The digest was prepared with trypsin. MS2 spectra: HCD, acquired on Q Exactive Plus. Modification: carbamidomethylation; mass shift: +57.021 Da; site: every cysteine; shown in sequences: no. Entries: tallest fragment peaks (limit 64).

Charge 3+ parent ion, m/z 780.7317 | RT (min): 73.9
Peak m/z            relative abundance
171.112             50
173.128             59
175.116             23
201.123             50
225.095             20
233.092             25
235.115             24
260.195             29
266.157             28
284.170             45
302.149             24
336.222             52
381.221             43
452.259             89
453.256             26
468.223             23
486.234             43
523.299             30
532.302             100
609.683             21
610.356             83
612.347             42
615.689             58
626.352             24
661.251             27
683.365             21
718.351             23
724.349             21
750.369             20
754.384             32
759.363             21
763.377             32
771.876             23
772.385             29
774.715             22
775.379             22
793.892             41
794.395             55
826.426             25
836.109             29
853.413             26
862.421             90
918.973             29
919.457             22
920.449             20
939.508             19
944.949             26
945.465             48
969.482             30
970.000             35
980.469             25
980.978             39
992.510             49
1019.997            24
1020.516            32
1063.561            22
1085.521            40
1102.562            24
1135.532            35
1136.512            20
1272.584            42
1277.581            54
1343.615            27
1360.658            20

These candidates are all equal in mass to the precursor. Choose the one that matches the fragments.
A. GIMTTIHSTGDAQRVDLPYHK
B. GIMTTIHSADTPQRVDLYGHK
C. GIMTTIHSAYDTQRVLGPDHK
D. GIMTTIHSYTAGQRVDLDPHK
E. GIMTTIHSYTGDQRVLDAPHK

Answer: E (GIMTTIHSYTGDQRVLDAPHK).

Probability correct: 0.99
Marked peaks:
532.302 y9(2+)
862.421 y15(2+)
452.259 y4
794.395 y14(2+)+i
1277.581 b12
171.112 b2
284.170 y2
486.234 b5-H2O
381.221 y3
793.892 y14(2+)
1085.521 y19(2+)
980.978 b18(2+)+i
754.384 b7
969.482 y17(2+)
523.299 y9-H2O(2+)
918.973 y16(2+)
266.157 y2-H2O
944.949 b17(2+)
853.413 y15-H2O(2+)
233.092 internal MT
980.469 b18(2+)
235.115 internal PH
1019.997 b19-H2O(2+)
302.149 b3
774.715 precursor-H2O(3+)
225.095 internal HS
750.369 y13(2+)